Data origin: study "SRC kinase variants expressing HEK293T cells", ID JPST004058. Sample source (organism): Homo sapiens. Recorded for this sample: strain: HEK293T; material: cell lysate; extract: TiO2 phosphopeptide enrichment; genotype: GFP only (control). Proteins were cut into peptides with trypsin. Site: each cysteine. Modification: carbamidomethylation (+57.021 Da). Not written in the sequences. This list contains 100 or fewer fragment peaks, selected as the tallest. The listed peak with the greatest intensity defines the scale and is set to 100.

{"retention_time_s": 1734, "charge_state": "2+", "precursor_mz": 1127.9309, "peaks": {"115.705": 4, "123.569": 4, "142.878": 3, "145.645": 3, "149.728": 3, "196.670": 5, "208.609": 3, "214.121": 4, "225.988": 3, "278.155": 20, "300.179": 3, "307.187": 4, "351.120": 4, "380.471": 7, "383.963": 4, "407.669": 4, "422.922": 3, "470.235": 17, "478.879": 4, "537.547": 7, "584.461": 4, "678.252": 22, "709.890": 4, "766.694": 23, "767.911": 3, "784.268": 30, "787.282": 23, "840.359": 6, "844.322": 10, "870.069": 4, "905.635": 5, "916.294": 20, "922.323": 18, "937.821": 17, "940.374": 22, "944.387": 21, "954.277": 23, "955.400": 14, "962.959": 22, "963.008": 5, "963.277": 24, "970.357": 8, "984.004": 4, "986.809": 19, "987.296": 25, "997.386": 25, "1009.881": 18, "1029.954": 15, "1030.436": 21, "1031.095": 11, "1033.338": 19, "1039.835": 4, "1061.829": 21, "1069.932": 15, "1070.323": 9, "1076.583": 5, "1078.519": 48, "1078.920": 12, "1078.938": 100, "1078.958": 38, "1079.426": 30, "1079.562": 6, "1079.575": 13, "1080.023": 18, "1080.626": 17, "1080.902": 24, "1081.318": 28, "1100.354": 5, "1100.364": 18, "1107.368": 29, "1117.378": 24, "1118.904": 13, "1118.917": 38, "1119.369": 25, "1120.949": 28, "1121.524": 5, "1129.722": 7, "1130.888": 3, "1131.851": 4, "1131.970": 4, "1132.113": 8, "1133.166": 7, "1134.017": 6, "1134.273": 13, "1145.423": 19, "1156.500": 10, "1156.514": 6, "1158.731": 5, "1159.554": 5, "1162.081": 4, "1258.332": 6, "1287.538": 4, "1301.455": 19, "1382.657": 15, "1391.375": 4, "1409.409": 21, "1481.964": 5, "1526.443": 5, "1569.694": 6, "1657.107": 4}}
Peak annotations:
278.155 y2 +MK
840.359 y7
955.400 y8 +D
963.277 b7
1100.354 b8 +H
940.374 b16-H3PO4++
1078.938 prec-H3PO4++
1118.917 prec-H2O++
Suggested sequence: RVS(ph)S(ph)DEEHTVDSCISDMK
How sure: 90%
Modified residues: phosphorylation on S3 and phosphorylation on S4
Calculated mass: 2253.8320 Da
Error: +6.7 ppm
Intensity explained: 17%
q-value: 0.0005
Source protein: Ubiquitin carboxyl-terminal hydrolase 34 (USP34, Q70CQ2)
Measured neutral mass: 2253.847 Da
Residues whose order the peaks leave open: R1-E7, T9-V10, S12-D16, M17-K18